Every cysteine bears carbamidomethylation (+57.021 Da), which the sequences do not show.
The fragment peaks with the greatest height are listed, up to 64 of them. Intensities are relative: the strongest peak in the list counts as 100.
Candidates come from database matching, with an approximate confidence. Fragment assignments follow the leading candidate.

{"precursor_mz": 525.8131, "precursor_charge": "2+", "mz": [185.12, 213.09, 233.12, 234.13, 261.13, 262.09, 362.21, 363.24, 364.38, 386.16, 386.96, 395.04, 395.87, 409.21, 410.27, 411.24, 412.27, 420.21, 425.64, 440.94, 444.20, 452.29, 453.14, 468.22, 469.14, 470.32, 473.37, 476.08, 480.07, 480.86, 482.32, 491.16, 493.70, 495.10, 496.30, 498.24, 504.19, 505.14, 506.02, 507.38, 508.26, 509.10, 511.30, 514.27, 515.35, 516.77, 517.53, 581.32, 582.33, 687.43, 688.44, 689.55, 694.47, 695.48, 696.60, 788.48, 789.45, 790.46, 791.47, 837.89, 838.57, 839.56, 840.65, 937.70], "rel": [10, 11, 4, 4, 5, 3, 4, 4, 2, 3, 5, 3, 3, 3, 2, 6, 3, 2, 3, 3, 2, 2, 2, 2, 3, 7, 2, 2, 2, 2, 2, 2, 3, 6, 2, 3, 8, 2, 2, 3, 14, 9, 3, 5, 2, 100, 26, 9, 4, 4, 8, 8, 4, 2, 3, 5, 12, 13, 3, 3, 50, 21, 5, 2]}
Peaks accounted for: 185.12 a2+; 213.09 b2+; 411.24 y3+; 452.29 b5-H2O+; 470.32 b5+; 507.38 y4-NH3+; 516.77 precursor-H2O++; 581.32 y5+; 582.33 y5+ isotope; 694.47 y6+; 695.48 y6+ isotope; 838.57 y8+; 839.56 y8+ isotope
Top hit: IVGSLGIYTK
Est. probability: 95%
Alternative assignments: none
Modified residues: none | Error: -0.4 ppm | Share of listed intensity explained: 50% | Backbone bonds with an ion: 4 of 9 | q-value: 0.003 | Precursor neutral mass: 1049.612 Da | Order not fixed by the main ion series: I1-V2, G3-S4, G6-I7, Y8-K10

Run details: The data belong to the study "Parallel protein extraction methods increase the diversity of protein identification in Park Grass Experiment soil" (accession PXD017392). Sample details: organism: uncultivated soil bacteria; material: soil (bacterial protein); setting: grassland soil, untreated control area, 5-10 cm depth. The peptides result from digestion with trypsin. The measurements were made on LTQ Orbitrap. The fragment scans are low resolution (about ±0.5 m/z).